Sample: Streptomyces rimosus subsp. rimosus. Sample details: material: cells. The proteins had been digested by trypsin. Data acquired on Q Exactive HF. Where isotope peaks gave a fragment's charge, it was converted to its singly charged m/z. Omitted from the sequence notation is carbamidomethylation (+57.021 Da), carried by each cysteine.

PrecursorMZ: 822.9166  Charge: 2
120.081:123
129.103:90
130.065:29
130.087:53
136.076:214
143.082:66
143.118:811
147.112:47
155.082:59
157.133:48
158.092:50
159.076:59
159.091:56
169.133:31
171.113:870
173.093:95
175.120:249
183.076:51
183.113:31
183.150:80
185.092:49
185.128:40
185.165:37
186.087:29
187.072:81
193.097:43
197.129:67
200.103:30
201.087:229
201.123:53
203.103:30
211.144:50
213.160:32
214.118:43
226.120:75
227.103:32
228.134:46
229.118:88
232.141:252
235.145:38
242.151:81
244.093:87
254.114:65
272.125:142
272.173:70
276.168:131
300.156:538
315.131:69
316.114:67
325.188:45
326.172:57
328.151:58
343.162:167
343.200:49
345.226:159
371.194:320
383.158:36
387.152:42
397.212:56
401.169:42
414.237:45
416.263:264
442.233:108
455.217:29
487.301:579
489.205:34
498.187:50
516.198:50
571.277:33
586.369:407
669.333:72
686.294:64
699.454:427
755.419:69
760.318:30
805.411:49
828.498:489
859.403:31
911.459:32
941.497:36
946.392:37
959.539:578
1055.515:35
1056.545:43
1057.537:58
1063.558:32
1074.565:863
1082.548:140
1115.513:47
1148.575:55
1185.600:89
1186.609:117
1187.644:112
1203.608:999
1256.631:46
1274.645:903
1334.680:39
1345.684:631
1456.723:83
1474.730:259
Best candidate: AVEAAEDMELVAALGR
Estimated probability: 99%
PTMs: none | Formula: C69H117N19O25S | Theoretical neutral mass: 1643.8189 Da | Error: -0.1 ppm | Backbone bonds with an ion: 14 of 15 | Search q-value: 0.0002 | Organism: Streptomyces rimosus
Interpreted peaks:
internal AA 143.082
a2 143.118
internal AL-CO 157.133
y1-NH3 158.092
b2 171.113
internal EA-CO 173.093
y1 175.120
internal EA-H2O 183.076
internal AL 185.128
internal LV-CO 185.165
internal EA 201.087
internal VE-CO 201.123
internal LV 213.160
internal VE 229.118
y2 232.141
internal VAA 242.151
internal EAA-H2O 254.114
internal EAA 272.125
b3 300.156
internal AED 316.114
a4 343.200
y3 345.226
b4 371.194
internal AAED 387.152
internal EAAE 401.169
a5 414.237
y4 416.263
b5 442.233
y5 487.301
internal DMEL 489.205
b6 571.277
y6 586.369
y7 699.454
y8 828.498
b9 946.392
y9 959.539
y10-NH3 1057.537
y10 1074.565
y11-H2O 1185.600
y11-H2O iso1 1186.609
y11 1203.608
y12-H2O 1256.631
y12 1274.645
y13 1345.684
y14-H2O 1456.723
y14 1474.730